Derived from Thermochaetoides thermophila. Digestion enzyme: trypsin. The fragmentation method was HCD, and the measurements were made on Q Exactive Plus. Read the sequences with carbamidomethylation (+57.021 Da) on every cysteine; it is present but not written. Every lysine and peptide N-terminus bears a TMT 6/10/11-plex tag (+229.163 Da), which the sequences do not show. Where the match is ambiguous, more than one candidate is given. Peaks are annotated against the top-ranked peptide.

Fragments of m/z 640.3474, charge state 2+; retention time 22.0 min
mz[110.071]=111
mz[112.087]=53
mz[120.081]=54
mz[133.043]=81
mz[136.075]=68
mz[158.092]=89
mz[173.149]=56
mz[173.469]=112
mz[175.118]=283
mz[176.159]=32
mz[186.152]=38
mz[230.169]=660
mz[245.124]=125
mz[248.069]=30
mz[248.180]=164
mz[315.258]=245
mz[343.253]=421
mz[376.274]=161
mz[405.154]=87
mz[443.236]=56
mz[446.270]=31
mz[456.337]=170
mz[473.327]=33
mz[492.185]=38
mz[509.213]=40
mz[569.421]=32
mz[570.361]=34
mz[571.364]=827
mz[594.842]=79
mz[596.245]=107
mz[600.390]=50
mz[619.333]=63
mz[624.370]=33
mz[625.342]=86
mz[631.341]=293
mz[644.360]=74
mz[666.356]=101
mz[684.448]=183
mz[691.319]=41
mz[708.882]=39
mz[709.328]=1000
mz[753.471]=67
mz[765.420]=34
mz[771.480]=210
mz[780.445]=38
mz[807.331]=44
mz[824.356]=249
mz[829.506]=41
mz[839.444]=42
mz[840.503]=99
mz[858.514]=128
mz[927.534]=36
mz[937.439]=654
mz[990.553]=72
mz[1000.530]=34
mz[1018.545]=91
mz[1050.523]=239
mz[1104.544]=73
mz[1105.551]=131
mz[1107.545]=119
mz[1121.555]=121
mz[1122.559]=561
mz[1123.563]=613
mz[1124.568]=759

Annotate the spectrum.
112.087 (imm R-NH3), 133.043 (imm C(cam)), 158.092 (y1-NH3), 175.118 (y1), 230.169 (intact tag), 245.124 (y2-NH3), 248.069 (int(SC)), 315.258 (a1), 343.253 (b1), 405.154 (y3-NH3), 456.337 (b2), 492.185 (y4-NH3), 509.213 (y4), 571.364 (b3), 596.245 (y5), 631.341 (parent-H2O++), 684.448 (b4), 691.319 (y6-H2O), 709.328 (y6), 753.471 (b5-H2O), 771.480 (b5), 807.331 (y7-NH3), 824.356 (y7), 840.503 (b6-H2O), 858.514 (b6), 937.439 (y8), 990.553 (a7), 1000.530 (b7-H2O), 1018.545 (b7)

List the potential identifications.
ILDLSSCSR
Certainty: 0.99
Next best: -

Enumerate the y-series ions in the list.
y1, y4, y5, y6, y7 and y8.

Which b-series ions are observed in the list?
b1, b2, b3, b4, b5, b6 and b7.